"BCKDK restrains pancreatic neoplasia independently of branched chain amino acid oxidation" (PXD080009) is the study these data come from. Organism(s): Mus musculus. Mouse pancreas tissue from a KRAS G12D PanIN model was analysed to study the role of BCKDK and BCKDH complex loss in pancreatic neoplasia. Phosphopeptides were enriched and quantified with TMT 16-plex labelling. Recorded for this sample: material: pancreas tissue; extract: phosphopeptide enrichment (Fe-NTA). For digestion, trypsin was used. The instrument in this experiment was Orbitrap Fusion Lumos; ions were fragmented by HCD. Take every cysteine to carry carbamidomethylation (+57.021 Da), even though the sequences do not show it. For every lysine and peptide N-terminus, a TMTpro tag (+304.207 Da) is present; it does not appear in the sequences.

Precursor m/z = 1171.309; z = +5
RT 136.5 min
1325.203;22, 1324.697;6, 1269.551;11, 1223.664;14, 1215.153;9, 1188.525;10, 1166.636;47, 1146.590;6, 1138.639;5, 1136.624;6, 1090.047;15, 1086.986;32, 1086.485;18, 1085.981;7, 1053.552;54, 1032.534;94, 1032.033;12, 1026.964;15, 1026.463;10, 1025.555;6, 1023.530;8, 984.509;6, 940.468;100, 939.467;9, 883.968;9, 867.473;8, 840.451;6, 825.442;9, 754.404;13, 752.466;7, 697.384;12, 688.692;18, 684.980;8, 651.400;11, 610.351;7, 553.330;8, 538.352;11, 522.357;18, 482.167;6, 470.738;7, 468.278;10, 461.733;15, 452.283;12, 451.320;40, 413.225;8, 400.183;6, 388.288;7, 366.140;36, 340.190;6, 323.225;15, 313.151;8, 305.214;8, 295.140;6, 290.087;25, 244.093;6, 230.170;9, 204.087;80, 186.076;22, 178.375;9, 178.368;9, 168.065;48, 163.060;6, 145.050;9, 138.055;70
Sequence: NLINDYVSNQTQGMIK with an N-glycan of about 3406 Da, composition not settled, 90%
Precursor neutral mass: 5851.509 Da
Explained peaks: HexNAc fragment oxonium (138.055); HexNAc-2H2O oxonium (168.065); HexNAc-H2O oxonium (186.076); HexNAc oxonium (204.087); whole tag (305.214); HexHexNAc oxonium (366.140); y1 (451.320); y4 (752.466); Y3^4 (754.404); b7 (1136.624); b8 (1223.664); Y1^2 (1325.203)